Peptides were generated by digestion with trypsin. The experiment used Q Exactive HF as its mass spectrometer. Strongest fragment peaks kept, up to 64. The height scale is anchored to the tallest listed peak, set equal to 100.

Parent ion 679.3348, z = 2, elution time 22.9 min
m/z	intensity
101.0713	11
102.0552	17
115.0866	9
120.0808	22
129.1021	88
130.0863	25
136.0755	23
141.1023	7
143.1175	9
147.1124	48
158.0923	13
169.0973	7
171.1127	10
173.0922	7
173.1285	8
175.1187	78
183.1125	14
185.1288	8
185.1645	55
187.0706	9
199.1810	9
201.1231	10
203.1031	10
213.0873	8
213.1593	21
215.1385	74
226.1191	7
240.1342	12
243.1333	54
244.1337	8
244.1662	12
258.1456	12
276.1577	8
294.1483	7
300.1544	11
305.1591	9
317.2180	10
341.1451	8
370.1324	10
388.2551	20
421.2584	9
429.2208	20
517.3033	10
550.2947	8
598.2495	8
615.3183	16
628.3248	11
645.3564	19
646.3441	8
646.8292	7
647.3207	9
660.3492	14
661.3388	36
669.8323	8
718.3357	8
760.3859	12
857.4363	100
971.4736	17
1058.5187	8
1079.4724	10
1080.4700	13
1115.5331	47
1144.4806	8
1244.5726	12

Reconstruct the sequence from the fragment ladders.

Precursor: m/z 679.3348; charge: 2+; neutral mass: 1356.655 Da.

Series: y; read from: C-terminus; start: water plus a proton (19.018):
y1 147.1124: +128.0946 = K
y3 317.2180: +170.1056 = a gap, perhaps A + V, or G + L/I
y4 388.2551: +71.0371 = A
y5 517.3033: +129.0482 = E
y6 645.3564: +128.0531 = Q
y7 760.3859: +115.0295 = D
y8 857.4363: +97.0504 = P
y9 971.4736: +114.0373 = N
y10 1058.5187: +87.0451 = S
y11 1115.5331: +57.0144 = G
y12 1244.5726: +129.0395 = E
Last y ion to whole peptide (MH+): 113.09 = L/I

b-ion series, N-terminus onward, starting at 1.007 (a proton):
b2 243.1333: +242.1260 = a gap, perhaps E + L/I, or K + N
b3 300.1544: +57.0211 = G

Sequence with mass gaps: LEGSNPDQEA[gap 170.1056]K. Any L could be I.

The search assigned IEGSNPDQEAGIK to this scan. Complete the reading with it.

170.1056 Da is GI, whose residues add up to 170.106.
The peptide's calculated mass is 1356.652 Da.

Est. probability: 0.99
Assigned peaks: 101.0713 (Q immonium) | 102.0552 (E immonium) | 129.1021 (y(1)-H2O) | 130.0863 (y(1)-NH3) | 143.1175 (int GI-CO) | 147.1124 (y(1)) | 171.1127 (int GI) | 187.0706 (int EG) | 213.0873 (int PD) | 215.1385 (a(2)) | 243.1333 (b(2)) | 300.1544 (b(3)) | 317.2180 (y(3)) | 341.1451 (int PDQ) | 388.2551 (y(4)) | 429.2208 (y(8)++) | 517.3033 (y(5)) | 598.2495 (int PDQEAG) | 628.3248 (y(6)-NH3) | 645.3564 (y(6)) | 760.3859 (y(7)) | 857.4363 (y(8)) | 971.4736 (y(9)) | 1058.5187 (y(10)) | 1115.5331 (y(11)) | 1244.5726 (y(12))